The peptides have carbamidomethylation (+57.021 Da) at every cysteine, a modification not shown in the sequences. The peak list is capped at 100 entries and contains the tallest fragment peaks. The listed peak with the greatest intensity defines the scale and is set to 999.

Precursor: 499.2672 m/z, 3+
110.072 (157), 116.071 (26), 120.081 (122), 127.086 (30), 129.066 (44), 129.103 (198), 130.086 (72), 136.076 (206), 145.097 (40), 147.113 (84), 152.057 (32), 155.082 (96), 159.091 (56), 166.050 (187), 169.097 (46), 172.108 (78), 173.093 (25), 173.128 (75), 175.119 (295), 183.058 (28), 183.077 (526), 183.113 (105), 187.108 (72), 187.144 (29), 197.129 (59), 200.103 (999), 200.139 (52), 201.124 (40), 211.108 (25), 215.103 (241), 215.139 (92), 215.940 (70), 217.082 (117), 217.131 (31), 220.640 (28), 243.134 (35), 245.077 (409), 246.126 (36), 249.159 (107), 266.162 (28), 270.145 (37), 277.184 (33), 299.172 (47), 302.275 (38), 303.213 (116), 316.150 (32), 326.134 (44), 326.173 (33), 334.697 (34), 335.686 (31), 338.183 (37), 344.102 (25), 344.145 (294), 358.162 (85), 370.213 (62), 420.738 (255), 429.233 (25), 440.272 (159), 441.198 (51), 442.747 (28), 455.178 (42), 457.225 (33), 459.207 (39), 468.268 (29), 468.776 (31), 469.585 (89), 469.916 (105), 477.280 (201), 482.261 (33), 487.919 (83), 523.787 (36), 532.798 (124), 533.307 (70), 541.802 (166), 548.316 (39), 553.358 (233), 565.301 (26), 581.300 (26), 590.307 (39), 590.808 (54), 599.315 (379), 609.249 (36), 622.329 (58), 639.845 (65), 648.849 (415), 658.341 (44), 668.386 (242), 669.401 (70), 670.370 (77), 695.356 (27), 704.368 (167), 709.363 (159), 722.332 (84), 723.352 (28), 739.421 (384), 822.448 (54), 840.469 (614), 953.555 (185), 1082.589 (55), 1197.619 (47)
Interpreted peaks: 110.072 [imm. H]; 145.097 [internal-TA-CO]; 155.082 [internal-TA-H2O]; 172.108 [a_2]; 173.093 [internal-TA]; 175.119 [y_1]; 183.077 [b_2-NH3]; 187.108 [internal-VD-CO]; 187.144 [internal-LT-CO]; 197.129 [internal-LT-H2O]; 200.103 [b_2]; 215.103 [internal-VD]; 215.139 [internal-LT]; 217.082 [internal-DE-CO]; 220.640 [y_3++]; 243.134 [internal-EL]; 245.077 [internal-DE]; 266.162 [internal-HK]; 277.184 [y_4++]; 299.172 [b_3]; 303.213 [y_2]; 326.134 [internal-VDE-H2O]; 334.697 [y_5++]; 344.145 [internal-VDE]; 358.162 [internal-DEL]; 370.213 [y_6++]; 420.738 [y_7++]; 440.272 [y_3]; 459.207 [internal-DELT]; 468.268 [y_8-H2O++]; 477.280 [y_8++]; 532.798 [y_9-H2O++]; 541.802 [y_9++]; 553.358 [y_4]; 590.307 [y_10-H2O++]; 590.808 [y_10-NH3++]; 599.315 [y_10++]; 639.845 [y_11-H2O++]; 648.849 [y_11++]; 668.386 [y_5]; 704.368 [y_12-NH3++]; 739.421 [y_6]; 822.448 [y_7-H2O]; 840.469 [y_7]; 953.555 [y_8]; 1082.589 [y_9]; 1197.619 [y_10]
Rank 1: AQVDELTADLHKR, 99%
PTMs: none; Calculated monoisotopic mass: 1494.7791 Da; Precursor error: +0.5 ppm; Share of listed intensity explained: 71%; Taxon: Ectocarpus siliculosus; Neutral mass: 1494.780 Da

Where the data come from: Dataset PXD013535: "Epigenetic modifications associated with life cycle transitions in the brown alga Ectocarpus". Derived from Ectocarpus siliculosus. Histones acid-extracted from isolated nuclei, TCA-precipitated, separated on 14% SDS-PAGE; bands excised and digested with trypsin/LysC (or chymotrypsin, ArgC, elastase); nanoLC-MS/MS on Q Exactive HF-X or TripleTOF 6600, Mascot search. Recorded for this sample: strain: Ec32; material: histones from isolated nuclei; extract: acid-extracted histones, SDS-PAGE gel band, protease digest. The protein sample was treated with trypsin for digestion. The fragmentation method was HCD, and the measurements were made on Q Exactive HF-X.